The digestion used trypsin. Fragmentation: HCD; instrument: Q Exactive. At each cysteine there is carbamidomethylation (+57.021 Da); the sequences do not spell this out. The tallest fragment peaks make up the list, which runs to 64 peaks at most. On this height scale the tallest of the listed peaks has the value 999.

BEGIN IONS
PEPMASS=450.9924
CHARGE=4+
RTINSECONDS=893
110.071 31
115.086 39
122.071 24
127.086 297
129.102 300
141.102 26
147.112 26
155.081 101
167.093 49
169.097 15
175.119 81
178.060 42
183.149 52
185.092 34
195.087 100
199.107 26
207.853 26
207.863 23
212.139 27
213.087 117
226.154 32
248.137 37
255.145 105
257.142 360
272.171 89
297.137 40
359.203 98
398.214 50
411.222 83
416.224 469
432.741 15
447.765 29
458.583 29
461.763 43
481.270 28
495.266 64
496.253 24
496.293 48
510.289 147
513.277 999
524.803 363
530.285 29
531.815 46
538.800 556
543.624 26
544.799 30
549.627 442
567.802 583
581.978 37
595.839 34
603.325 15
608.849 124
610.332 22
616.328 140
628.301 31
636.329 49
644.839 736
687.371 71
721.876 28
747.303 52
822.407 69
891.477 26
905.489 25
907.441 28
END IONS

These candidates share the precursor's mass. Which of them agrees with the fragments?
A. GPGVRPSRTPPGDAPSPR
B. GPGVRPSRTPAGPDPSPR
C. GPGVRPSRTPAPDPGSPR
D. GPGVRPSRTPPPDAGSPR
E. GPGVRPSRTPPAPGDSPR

Selected: C, GPGVRPSRTPAPDPGSPR. Count the b and y ions that match: 7 for A, 8 for B, 13 for C, 8 for D and 8 for E.

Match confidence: very high, 99%
Explained peaks:
m/z 127.086: a2
m/z 141.102: internal PA-CO
m/z 155.081: b2
m/z 169.097: internal PA
m/z 175.119: y1
m/z 185.092: internal PS
m/z 199.107: internal TP
m/z 213.087: internal PD
m/z 248.137: y5-H2O^2
m/z 255.145: y2-NH3
m/z 257.142: y5^2
m/z 272.171: y2
m/z 359.203: y3
m/z 398.214: y4-H2O
m/z 416.224: y4
m/z 495.266: y5-H2O
m/z 496.253: y5-NH3
m/z 513.277: y5
m/z 530.285: b11-NH3^2
m/z 538.800: b11^2
m/z 549.627: y16^3
m/z 581.978: y17^3
m/z 610.332: internal PSRTPA
m/z 628.301: y6
m/z 636.329: b13-NH3^2
m/z 644.839: b13^2
m/z 721.876: b15^2
m/z 891.477: b9-NH3